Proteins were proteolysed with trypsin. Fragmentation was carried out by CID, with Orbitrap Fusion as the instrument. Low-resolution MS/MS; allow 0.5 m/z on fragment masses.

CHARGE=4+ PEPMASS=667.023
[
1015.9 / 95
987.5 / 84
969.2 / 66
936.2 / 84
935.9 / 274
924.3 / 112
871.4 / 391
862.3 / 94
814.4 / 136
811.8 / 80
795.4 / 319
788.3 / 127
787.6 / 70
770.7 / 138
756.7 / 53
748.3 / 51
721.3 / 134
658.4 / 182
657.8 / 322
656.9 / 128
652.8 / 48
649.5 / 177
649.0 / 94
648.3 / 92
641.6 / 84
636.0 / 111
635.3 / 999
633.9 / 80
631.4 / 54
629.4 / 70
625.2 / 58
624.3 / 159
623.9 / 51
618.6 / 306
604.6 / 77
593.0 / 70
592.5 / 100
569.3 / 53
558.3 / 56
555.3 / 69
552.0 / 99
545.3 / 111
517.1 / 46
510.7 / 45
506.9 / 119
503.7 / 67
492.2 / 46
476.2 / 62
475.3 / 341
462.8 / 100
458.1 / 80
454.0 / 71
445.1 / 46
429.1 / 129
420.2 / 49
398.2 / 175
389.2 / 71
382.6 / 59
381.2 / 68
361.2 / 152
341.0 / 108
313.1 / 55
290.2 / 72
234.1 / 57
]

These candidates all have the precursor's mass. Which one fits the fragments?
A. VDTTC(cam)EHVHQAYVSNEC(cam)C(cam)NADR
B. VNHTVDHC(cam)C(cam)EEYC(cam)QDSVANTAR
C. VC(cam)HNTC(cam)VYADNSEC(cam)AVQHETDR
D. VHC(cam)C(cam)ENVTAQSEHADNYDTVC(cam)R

A

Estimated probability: 99%
Fragment assignments:
y2	290.2
y3	361.2
y6^2	398.2
y7^2 or b8-H2O^2	462.8
y4	475.3
y4 isotope	476.2
y5	635.3
y6	795.4
b14^2	814.4
b15^2	871.4
y7	924.3
b16^2	935.9
b17^2	1015.9